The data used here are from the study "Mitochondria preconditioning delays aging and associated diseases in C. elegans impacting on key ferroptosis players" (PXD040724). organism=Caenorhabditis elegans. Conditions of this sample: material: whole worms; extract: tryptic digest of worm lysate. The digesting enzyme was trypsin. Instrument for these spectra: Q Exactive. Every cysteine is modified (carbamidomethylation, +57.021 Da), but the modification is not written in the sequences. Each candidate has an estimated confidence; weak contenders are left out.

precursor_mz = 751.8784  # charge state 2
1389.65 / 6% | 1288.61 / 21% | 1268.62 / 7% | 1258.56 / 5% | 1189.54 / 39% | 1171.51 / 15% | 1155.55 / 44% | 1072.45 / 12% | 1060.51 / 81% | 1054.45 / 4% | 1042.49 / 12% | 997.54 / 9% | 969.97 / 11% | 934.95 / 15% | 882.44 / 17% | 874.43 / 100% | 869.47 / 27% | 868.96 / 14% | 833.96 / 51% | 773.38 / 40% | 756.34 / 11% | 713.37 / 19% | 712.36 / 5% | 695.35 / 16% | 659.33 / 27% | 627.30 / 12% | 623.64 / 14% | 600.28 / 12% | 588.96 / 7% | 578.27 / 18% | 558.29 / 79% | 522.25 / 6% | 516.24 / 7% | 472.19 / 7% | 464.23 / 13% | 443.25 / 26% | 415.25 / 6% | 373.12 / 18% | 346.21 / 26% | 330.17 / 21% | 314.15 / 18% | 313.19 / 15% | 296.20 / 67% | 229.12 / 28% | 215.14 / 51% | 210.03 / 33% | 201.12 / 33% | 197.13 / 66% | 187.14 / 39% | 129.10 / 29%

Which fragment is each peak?
ion	m/z
y_4	346.21
y_6	558.29
y_7	659.33
y_8	773.38
y_9	874.43
y_10	1060.51
y_11	1189.54
y_12	1288.61
b_2	215.14
b_4	443.25
y_1-H2O	129.10
y_2-NH3	201.12
y_8-NH3	756.34
y_10-H2O	1042.49
y_10-NH3++	522.25
b_2-H2O	197.13
b_3-H2O	296.20
b_6-H2O	712.36
a_2	187.14
a_4	415.25
internal VE	229.12
internal TVE	330.17
internal TVEW	516.24

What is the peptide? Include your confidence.
ITVEWTNTPDGAAK
Conf.: 0.99